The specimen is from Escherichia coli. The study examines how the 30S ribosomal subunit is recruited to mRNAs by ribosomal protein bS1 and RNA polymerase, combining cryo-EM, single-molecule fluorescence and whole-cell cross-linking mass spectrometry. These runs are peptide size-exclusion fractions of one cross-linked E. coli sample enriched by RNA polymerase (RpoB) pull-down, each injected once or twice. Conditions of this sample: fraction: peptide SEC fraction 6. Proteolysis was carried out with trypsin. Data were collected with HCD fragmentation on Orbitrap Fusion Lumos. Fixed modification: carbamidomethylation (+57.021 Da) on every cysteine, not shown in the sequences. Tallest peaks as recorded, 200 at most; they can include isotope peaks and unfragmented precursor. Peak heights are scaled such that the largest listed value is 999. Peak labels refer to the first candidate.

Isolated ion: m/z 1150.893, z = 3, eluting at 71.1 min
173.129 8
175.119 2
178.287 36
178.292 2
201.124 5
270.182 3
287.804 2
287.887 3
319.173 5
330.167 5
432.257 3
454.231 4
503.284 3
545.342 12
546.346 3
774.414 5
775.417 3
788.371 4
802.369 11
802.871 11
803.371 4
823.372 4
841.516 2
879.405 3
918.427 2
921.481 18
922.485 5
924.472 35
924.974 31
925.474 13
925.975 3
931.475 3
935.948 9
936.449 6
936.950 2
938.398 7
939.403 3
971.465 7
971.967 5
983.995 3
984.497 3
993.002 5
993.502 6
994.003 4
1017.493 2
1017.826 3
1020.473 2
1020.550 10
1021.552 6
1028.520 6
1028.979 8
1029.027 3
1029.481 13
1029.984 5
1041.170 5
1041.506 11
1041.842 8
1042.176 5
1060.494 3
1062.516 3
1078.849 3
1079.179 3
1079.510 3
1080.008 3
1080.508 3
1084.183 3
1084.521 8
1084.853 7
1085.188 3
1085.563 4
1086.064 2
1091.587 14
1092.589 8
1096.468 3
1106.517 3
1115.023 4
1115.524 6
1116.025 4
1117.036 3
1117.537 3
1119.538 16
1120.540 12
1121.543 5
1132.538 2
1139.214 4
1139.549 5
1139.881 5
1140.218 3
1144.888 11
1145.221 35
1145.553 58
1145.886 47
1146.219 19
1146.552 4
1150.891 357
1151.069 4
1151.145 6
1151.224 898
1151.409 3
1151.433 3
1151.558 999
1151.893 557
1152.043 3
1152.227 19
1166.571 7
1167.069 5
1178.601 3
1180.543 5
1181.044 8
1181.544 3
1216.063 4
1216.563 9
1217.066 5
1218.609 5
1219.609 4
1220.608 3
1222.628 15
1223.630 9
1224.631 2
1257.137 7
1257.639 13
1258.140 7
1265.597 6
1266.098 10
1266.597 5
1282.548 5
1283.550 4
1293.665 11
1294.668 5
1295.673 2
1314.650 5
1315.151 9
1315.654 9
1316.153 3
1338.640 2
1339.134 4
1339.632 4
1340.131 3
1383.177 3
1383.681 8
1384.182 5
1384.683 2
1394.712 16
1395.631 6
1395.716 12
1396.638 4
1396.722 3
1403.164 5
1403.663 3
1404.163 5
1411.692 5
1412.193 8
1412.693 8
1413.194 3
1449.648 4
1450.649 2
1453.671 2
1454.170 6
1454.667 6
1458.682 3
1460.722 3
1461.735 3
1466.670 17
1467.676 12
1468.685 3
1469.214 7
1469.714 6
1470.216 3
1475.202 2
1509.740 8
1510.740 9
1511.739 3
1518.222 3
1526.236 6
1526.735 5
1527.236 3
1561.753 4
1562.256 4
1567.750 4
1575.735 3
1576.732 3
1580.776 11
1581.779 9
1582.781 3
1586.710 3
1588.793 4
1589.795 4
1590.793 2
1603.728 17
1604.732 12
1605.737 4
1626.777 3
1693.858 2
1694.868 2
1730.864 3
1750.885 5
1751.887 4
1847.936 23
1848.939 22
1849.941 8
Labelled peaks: {"175.119": "y1+ +R", "319.173": "y3+ +GS", "432.257": "y4+ +L", "545.342": "y5+ +I", "774.414": "y7+ +ND", "921.481": "y8+ +F", "1020.550": "y9+ +V", "1091.587": "y10+ +A", "1222.628": "y11+ +M", "1293.665": "y12+ +A", "1394.712": "y13+ +T", "1509.740": "y14+ +D", "1580.776": "y15+ +A", "1693.858": "y16+ +L", "1750.885": "y17+ +G", "1847.936": "y18+ +P", "924.472": "y18++", "993.002": "y19++ +H", "1028.520": "y20++ +A", "1257.137": "y24++", "1314.650": "y25++ +D", "1383.177": "y26++ +H", "1411.692": "y27++ +G", "1041.170": "y30+++ +ANN", "1084.183": "y31+++ +E", "201.124": "b2+ +SL", "330.167": "b3+ +E", "823.372": "b8+", "938.398": "b9+ +D", "1096.468": "b11+ +GT", "1282.548": "b12+ +W", "1395.631": "b13+ +I", "1466.670": "b14+ +A", "1603.728": "b15+ +H", "802.369": "b15++", "879.405": "b17++ +PG", "935.948": "b18++ +L", "971.465": "b19++ +A", "1028.979": "b20++ +D", "1115.023": "b22++ +TA", "1180.543": "b23++ +M", "1216.063": "b24++ +A", "1265.597": "b25++ +V", "1339.134": "b26++ +F", "1453.671": "b28++ +ND", "983.995": "y19-H2O++", "1449.648": "b14-NH3+", "1586.710": "b15-NH3+", "1020.473": "b20-NH3++", "1106.517": "b22-NH3++", "173.129": "a2+", "1575.735": "a15+", "1144.888": "precursor-H2O+++", "1145.221": "precursor-NH3+++", "1150.891": "precursor+++", "454.231": "int(PGLAD)", "546.346": "y5+ isotope", "775.417": "y7+ isotope", "802.871": "b15++ isotope", "803.371": "b15++ 2nd isotope", "922.485": "y8+ isotope", "924.974": "y18++ isotope", "925.474": "y18++ 2nd isotope", "925.975": "y18++ 3rd isotope", "936.449": "b18++ isotope", "936.950": "b18++ 2nd isotope", "939.403": "b9+ isotope", "971.967": "b19++ isotope", "984.497": "y19-H2O++ isotope", "993.502": "y19++ isotope", "994.003": "y19++ 2nd isotope", "1021.552": "y9+ isotope", "1029.027": "y20++ isotope", "1029.481": "b20++ isotope", "1029.984": "b20++ 2nd isotope", "1041.506": "y30+++ isotope", "1041.842": "y30+++ 2nd isotope", "1042.176": "y30+++ 3rd isotope", "1084.521": "y31+++ isotope", "1084.853": "y31+++ 2nd isotope", "1085.188": "y31+++ 3rd isotope", "1092.589": "y10+ isotope", "1115.524": "b22++ isotope", "1116.025": "b22++ 2nd isotope", "1145.553": "precursor-NH3+++ isotope", "1145.886": "precursor-NH3+++ 2nd isotope", "1146.219": "precursor-NH3+++ 3rd isotope", "1151.224": "precursor+++ isotope", "1151.558": "precursor+++ 2nd isotope", "1151.893": "precursor+++ 3rd isotope", "1181.044": "b23++ isotope", "1181.544": "b23++ 2nd isotope", "1216.563": "b24++ isotope", "1217.066": "b24++ 2nd isotope", "1223.630": "y11+ isotope", "1224.631": "y11+ 2nd isotope", "1257.639": "y24++ isotope", "1258.140": "y24++ 2nd isotope", "1266.098": "b25++ isotope", "1266.597": "b25++ 2nd isotope", "1283.550": "b12+ isotope", "1294.668": "y12+ isotope", "1295.673": "y12+ 2nd isotope", "1315.151": "y25++ isotope", "1315.654": "y25++ 2nd isotope", "1316.153": "y25++ 3rd isotope", "1339.632": "b26++ isotope", "1340.131": "b26++ 2nd isotope", "1383.681": "y26++ isotope", "1384.182": "y26++ 2nd isotope", "1384.683": "y26++ 3rd isotope", "1395.716": "y13+ isotope", "1396.638": "b13+ isotope", "1396.722": "y13+ 2nd isotope", "1412.193": "y27++ isotope", "1412.693": "y27++ 2nd isotope", "1413.194": "y27++ 3rd isotope", "1450.649": "b14-NH3+ isotope", "1454.170": "b28++ isotope", "1454.667": "b28++ 2nd isotope", "1467.676": "b14+ isotope", "1468.685": "b14+ 2nd isotope", "1510.740": "y14+ isotope", "1511.739": "y14+ 2nd isotope", "1576.732": "a15+ isotope", "1581.779": "y15+ isotope", "1582.781": "y15+ 2nd isotope", "1604.732": "b15+ isotope", "1605.737": "b15+ 2nd isotope", "1694.868": "y16+ isotope", "1751.887": "y17+ isotope", "1848.939": "y18+ isotope", "1849.941": "y18+ 2nd isotope"}
Possible identities:
1. SLEANNGHDGTWIAHPGLADTAMAVFNDILGSR (confidence 0.99)
Modified residues: none; Chemical formula: C149H228N44O49S; Theoretical neutral mass: 3449.6423 Da; Explained intensity: 93%; Bonds covered: 26 of 32; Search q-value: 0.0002; Protein match: Malate synthase A (aceB, P08997); Measured neutral mass: 3449.657 Da; Residues whose order the peaks leave open: S1-L2, A4-N6, G10-T11, N27-D28, G31-S32